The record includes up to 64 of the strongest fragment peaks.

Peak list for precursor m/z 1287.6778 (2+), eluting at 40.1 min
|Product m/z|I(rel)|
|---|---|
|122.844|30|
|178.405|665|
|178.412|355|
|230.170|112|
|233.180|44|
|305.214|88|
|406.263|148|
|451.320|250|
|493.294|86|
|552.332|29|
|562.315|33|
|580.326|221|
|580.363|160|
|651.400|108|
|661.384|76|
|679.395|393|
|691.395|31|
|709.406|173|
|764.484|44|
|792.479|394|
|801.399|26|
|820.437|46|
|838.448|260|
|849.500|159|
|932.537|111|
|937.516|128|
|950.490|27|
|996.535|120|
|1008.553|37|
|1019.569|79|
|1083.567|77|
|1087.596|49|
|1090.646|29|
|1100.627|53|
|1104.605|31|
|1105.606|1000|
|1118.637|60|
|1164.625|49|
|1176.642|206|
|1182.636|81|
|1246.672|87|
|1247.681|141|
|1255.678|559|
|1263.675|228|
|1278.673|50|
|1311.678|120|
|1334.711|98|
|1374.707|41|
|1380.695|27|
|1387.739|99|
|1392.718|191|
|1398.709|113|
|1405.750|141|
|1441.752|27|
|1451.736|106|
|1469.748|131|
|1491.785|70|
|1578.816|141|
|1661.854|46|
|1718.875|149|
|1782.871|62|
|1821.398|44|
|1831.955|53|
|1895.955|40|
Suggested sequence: (+304.21)-TSSVLGM(+15.99)SVESAPAVEEEK(+304.21)
Estimated probability: 99%
Modified residues: a TMTpro tag on the N-terminus, oxidation on M7 and a TMTpro tag on K19; Molecular formula: C97[13C]14H186N22[15N]4O40S; Precursor error: +0.7 ppm; Matched intensity: 82%; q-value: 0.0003; Order not shown by the fragments: none
Identified fragments: 1105.61 -> y7 | 1255.68 -> prec-CH4SO++ | 792.48 -> b5 | 679.40 -> b4 | 838.45 -> y4 | 451.32 -> y1 | 1263.68 -> y9 | 580.33 -> b3 | 1176.64 -> y8 | 1392.72 -> y10 | 709.41 -> y3 | 580.36 -> y2 | 849.50 -> b6 | 1718.88 -> y14-CH4SO | 406.26 -> b1 | 1247.68 -> b10-CH4SO | 1405.75 -> b12-CH4SO | 1578.82 -> y12 | 1469.75 -> b12 | 937.52 -> y5 | 1311.68 -> b10 | 996.54 -> b7 | 1398.71 -> b11 | 932.54 -> b7-CH4SO | 651.40 -> a4 | 1451.74 -> b12-H2O | 1334.71 -> b11-CH4SO | 305.21 -> cleaved tag | 493.29 -> b2 | 1182.64 -> b9 | 1019.57 -> b8-CH4SO | 1083.57 -> b8 | 661.38 -> b4-H2O | 1491.79 -> y11 | 1782.87 -> y14 | 1118.64 -> b9-CH4SO | 1831.96 -> y15-CH4SO | 1278.67 -> prec-H2O++ | 1087.60 -> y7-H2O | 1164.63 -> b9-H2O | 820.44 -> y4-H2O | 1661.85 -> y13-CH4SO | 764.48 -> a5 | 1374.71 -> y10-H2O | 1895.96 -> y15 | 1008.55 -> y6 | 562.32 -> b3-H2O | 691.40 -> y3-H2O | 552.33 -> a3 | 1380.70 -> b11-H2O | 1441.75 -> a12

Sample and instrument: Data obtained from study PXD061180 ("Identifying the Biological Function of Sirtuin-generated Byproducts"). The origin of the sample is Homo sapiens. Recorded for this sample: strain: HCT116; material: cell lysate; extract: soluble fraction after 48-58 °C heat gradient; multiplexed treatments: water control, O-acetyl-ADP-ribose, ADP-ribose, nicotinamide, NAD, AMP (1 mM each). The proteins were cleaved with trypsin. Acquired on Orbitrap Fusion Lumos with HCD.